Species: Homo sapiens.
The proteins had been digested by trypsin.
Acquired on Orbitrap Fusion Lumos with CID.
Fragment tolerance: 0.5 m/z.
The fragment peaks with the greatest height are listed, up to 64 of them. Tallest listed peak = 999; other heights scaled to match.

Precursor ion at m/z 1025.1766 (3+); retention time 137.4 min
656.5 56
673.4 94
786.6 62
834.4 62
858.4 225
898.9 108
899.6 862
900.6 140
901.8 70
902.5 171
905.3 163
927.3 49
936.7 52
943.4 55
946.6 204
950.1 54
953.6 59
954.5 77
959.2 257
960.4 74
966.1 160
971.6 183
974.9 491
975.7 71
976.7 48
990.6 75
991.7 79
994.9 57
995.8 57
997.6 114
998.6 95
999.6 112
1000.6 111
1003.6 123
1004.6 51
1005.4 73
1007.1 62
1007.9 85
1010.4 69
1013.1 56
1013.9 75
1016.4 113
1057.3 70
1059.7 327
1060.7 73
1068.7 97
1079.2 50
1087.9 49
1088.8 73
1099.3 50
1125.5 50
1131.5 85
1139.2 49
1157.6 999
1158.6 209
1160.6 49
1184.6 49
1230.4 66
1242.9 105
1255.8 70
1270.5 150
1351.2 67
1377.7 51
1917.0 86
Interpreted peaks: y8 at 946.6; y10 +PN at 1157.6; y11 +I at 1270.5; b5 at 673.4; b6 +L at 786.6; b7 +I at 899.6; b8 +C(cam) at 1059.7; b15++ at 902.5; b16 +I at 1917.0; b16++ at 959.2; b17++ +P at 1007.9; b16-H2O++ at 950.1; b7 isotope at 900.6; y10 isotope at 1158.6
ID: (tmt)-GTSVVLIC(cam)PQDGM(ox)EAIPNPFIQQQDA (90%)
Modifications: a TMT 6/10/11-plex tag on the N-terminus, carbamidomethylation on C8 and oxidation on M13 | Formula: C130[13C]4H214N33[15N]O44S2 | Calculated mass: 3072.5099 Da | Precursor error: -0.6 ppm | Share of listed intensity explained: 46% | Backbone bonds with an ion: 8 of 25 | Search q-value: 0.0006 | Organism: Homo sapiens